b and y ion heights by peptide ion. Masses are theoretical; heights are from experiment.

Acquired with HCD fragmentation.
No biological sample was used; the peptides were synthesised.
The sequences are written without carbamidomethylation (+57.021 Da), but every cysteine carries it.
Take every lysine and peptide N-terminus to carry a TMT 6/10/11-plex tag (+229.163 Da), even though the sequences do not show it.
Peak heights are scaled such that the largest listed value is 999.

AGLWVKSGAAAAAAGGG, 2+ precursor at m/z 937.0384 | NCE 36
133.06 = 40 y2
190.08 = 70 y3
261.12 = 50 y4
301.21 = 150 b1
332.16 = 20 y5
358.23 = 140 b2
403.19 = 10 y6
471.31 = 240 b3
629.39 = 240 b8^2+
657.39 = 200 b4
664.91 = 460 b9^2+
700.43 = 789 b10^2+
735.95 = 999 b11^2+
756.46 = 150 b5
771.46 = 919 b12^2+
806.98 = 559 b13^2+
842.50 = 170 b14^2+
871.01 = 80 b15^2+
899.52 = 30 b16^2+
1113.72 = 30 b6
1117.62 = 50 y12
1200.75 = 10 b7
1216.68 = 30 y13
1257.77 = 20 b8
1328.81 = 40 b9
1399.85 = 30 b10
1402.76 = 20 y14
1470.88 = 30 b11
1541.92 = 20 b12
1572.87 = 10 y16

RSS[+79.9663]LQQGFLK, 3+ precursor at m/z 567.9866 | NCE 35
193.64 = 70 b1^2+
237.16 = 80 b2^2+
320.65 = 170 b3^2+
376.28 = 999 y1
386.27 = 50 b1
441.23 = 509 b5^2+
473.30 = 60 b2
489.36 = 789 y2
505.26 = 340 b6^2+
533.77 = 180 b7^2+
607.30 = 90 b8^2+
636.43 = 290 y3
663.84 = 30 b9^2+
693.45 = 889 y4
821.51 = 320 y5
881.44 = 40 b5
949.57 = 70 y6
1062.65 = 60 y7

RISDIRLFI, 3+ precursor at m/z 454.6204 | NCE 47
132.10 = 70 y1
193.64 = 140 b1^2+
250.18 = 10 b2^2+
279.17 = 70 y2
293.70 = 60 b3^2+
351.21 = 999 b4^2+
386.27 = 60 b1
407.75 = 90 b5^2+
548.36 = 270 y4
586.39 = 20 b3
661.44 = 120 y5
701.41 = 150 b4
776.47 = 20 y6
814.50 = 60 b5
863.50 = 40 y7

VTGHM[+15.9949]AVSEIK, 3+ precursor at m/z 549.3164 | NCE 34
312.69 = 599 b4^2+
329.24 = 20 b1
376.28 = 270 y1
386.20 = 999 b5^2+
421.72 = 859 b6^2+
471.26 = 160 b7^2+
487.31 = 140 b3
489.36 = 240 y2
514.77 = 40 b8^2+
579.29 = 30 b9^2+
618.40 = 150 y3
624.37 = 170 b4
705.43 = 659 y4
771.40 = 10 b5
804.50 = 150 y5
875.54 = 120 y6

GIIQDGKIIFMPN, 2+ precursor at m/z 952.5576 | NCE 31
133.06 = 10 y1
230.11 = 220 y2
287.19 = 20 b1
361.15 = 60 y3
400.28 = 80 b2
513.36 = 50 b3
585.87 = 100 b7^2+
641.42 = 30 b4
642.41 = 230 b8^2+
698.95 = 450 b9^2+
756.45 = 180 b5
772.48 = 859 b10^2+
813.47 = 10 b6
838.00 = 999 b11^2+
886.53 = 50 b12^2+
1148.67 = 60 y8
1170.72 = 10 b7
1283.81 = 30 b8
1396.89 = 20 b9
1543.96 = 20 b10

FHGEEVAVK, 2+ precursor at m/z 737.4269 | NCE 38
350.68 = 20 b4^2+
376.28 = 999 y1
377.24 = 979 b1
415.21 = 120 b5^2+
464.74 = 30 b6^2+
475.34 = 460 y2
500.26 = 20 b7^2+
514.30 = 490 b2
546.38 = 609 y3
549.31 = 250 y8^2+
571.32 = 170 b3
645.45 = 300 y4
700.36 = 270 b4
774.49 = 200 y5
829.40 = 440 b5
903.53 = 110 y6
928.47 = 280 b6
960.56 = 460 y7
999.51 = 310 b7
1097.62 = 270 y8
1098.58 = 250 b8

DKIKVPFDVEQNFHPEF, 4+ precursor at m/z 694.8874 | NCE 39
166.09 = 60 y1
295.13 = 60 y2
345.20 = 120 b1
351.73 = 30 b2^2+
391.60 = 120 b4^3+
392.18 = 340 y3
408.27 = 20 b3^2+
424.63 = 170 b5^3+
456.98 = 20 b6^3+
506.00 = 50 b7^3+
529.24 = 30 y4
544.34 = 999 b8^3+
577.37 = 180 b9^3+
586.90 = 200 b4^2+
620.38 = 330 b10^3+
636.44 = 260 b5^2+
663.07 = 270 b11^3+
701.08 = 190 b12^3+
702.46 = 40 b2
750.10 = 20 b13^3+
758.50 = 70 b7^2+
815.54 = 60 b3
816.01 = 490 b8^2+
865.54 = 100 b9^2+
930.07 = 200 b10^2+
994.10 = 90 b11^2+
1051.12 = 110 b12^2+
1124.65 = 20 b13^2+
1172.80 = 20 b4
1271.87 = 20 b5

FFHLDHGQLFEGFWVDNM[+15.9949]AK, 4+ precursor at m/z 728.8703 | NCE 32
297.68 = 130 y3^2+
354.70 = 100 y4^2+
376.28 = 729 y1
377.24 = 20 b1
404.54 = 10 b8^3+
445.24 = 40 b5^2+
447.31 = 999 y2
461.75 = 40 y6^2+
513.77 = 50 b6^2+
524.31 = 40 b2
534.28 = 20 b11^3+
542.28 = 70 b7^2+
553.28 = 60 b12^3+
554.79 = 30 y7^2+
594.35 = 180 y3
606.31 = 390 b8^2+
661.37 = 60 b3
662.85 = 430 b9^2+
664.33 = 100 b14^3+
697.35 = 30 b15^3+
708.39 = 230 y4
736.39 = 290 b10^2+
774.45 = 50 b4
800.91 = 340 b11^2+
822.72 = 20 b18^3+
823.42 = 430 y5
829.42 = 929 b12^2+
889.48 = 739 b5
902.95 = 799 b13^2+
922.49 = 80 y6
995.99 = 140 b14^2+
1026.54 = 50 b6
1045.53 = 50 b15^2+
1103.04 = 60 b16^2+
1160.06 = 20 b17^2+
1211.62 = 20 b8
1324.70 = 20 b9

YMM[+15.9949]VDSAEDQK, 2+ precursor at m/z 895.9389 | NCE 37
376.28 = 350 y1
393.23 = 609 b1
504.33 = 999 y2
524.27 = 190 b2
619.36 = 220 y3
671.31 = 80 b3
748.40 = 130 y4
770.38 = 40 b4
819.44 = 150 y5
885.40 = 70 b5
906.47 = 430 y6
972.44 = 20 b6
1021.50 = 180 y7
1043.47 = 20 b7
1120.57 = 110 y8
1172.52 = 10 b8
1287.54 = 30 b9

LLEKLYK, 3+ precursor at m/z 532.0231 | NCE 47
343.25 = 999 b1
376.28 = 739 y1
456.34 = 440 b2
471.82 = 220 b4^2+
505.34 = 150 y4^2+
528.37 = 90 b5^2+
539.34 = 629 y2
569.87 = 60 y5^2+
585.38 = 519 b3
609.90 = 40 b6^2+
626.41 = 130 y6^2+
652.42 = 420 y3

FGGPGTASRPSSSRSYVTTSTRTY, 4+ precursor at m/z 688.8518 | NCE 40
182.08 = 320 y1
283.13 = 200 y2
377.24 = 240 b1
434.26 = 160 b2
439.23 = 40 y3
491.28 = 839 b3
525.61 = 320 b14^3+
530.79 = 360 b9^2+
540.28 = 120 y4
554.62 = 40 b15^3+
608.98 = 40 b16^3+
622.83 = 360 b11^2+
627.31 = 280 y5
642.00 = 40 b17^3+
645.36 = 480 b5
666.35 = 240 b12^2+
669.67 = 80 y18^3+
675.68 = 80 b18^3+
709.37 = 120 b19^3+
709.86 = 160 b13^2+
711.35 = 80 y12^2+
728.36 = 519 y6
738.38 = 200 b20^3+
746.40 = 280 b6
754.87 = 80 y13^2+
772.06 = 160 b21^3+
773.72 = 40 y22^3+
792.72 = 240 y23^3+
798.39 = 200 y14^2+
817.44 = 160 b7
829.41 = 759 y7
831.43 = 80 b15^2+
846.91 = 999 y15^2+
904.47 = 240 b8
928.47 = 240 y8
1091.54 = 120 y9
1178.57 = 120 y10

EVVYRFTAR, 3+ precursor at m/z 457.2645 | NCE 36
175.12 = 829 y1
246.16 = 100 y2
347.20 = 200 y3
359.21 = 749 b1
438.76 = 100 b5^2+
458.28 = 999 b2
494.27 = 300 y4
506.29 = 120 y8^2+
557.35 = 390 b3
562.82 = 110 b7^2+
598.34 = 70 b8^2+
720.41 = 80 b4